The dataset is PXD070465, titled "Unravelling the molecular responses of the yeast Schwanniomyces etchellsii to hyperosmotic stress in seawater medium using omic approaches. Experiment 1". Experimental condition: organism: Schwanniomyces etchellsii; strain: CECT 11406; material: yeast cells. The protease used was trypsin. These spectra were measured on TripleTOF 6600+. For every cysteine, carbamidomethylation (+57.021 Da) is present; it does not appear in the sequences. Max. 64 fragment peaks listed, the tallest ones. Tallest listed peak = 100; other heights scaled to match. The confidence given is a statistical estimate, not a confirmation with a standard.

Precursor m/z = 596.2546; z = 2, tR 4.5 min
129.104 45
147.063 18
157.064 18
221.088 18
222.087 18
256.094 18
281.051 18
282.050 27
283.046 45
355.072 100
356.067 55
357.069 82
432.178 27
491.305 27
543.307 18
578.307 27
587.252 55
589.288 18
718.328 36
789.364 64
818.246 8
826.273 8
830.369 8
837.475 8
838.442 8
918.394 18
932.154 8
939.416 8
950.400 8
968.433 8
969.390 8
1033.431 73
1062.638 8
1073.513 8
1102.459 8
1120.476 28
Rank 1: ASDEAEDETPK
Conf.: near certain, 99%
Modified residues: none | Intensity explained: 38% | Precursor neutral mass: 1190.495 Da | Order not shown by the fragments: D7-K11
Interpreted peaks:
ion	m/z
y1-H2O	129.104
b3-H2O	256.094
parent-H2O²⁺	587.252
y5	589.288
y6	718.328
y7	789.364
y8	918.394
y9	1033.431
y10-H2O	1102.459
y10	1120.476